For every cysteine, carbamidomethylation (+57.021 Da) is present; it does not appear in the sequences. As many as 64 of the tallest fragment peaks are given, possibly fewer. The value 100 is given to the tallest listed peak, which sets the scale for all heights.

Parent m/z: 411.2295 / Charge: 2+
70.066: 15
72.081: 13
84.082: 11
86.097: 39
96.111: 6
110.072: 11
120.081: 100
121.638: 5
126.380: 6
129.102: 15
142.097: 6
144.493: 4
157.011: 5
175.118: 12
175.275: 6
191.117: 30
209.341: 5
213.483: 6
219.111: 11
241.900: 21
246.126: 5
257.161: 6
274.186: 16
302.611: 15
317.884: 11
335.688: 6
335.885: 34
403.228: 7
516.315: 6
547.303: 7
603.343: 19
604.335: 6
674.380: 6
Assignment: FASIEVR
Confidence: 99%
Modifications: none; Formula: C37H60N10O11; Calculated mass: 820.4443 Da; Precursor error: +0.2 ppm; Bonds covered: 6 of 6; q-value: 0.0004; Protein match: UDP-N-acetylglucosamine diphosphorylase (ASPBRDRAFT_48891, A0A1L9U4I9); Residues the ladder does not order: none
Ion assignments: [(120.081, "immonium F"), (86.097, "immonium L/I"), (191.117, "a2"), (603.343, "y5"), (274.186, "y2"), (72.081, "immonium V"), (175.118, "y1"), (219.111, "b2"), (403.228, "y3"), (257.161, "y2-NH3"), (516.315, "y4"), (674.380, "y6")]

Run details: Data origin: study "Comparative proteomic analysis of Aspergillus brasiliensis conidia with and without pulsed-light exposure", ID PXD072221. Species of origin: Aspergillus brasiliensis CBS 101740. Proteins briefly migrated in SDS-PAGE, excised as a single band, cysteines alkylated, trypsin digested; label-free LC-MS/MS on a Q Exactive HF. Sample conditions: strain: CBS 101740; material: conidia; treatment: untreated control; dose: 0 J/cm2. For digestion, trypsin was used. The spectra were recorded on Q Exactive HF.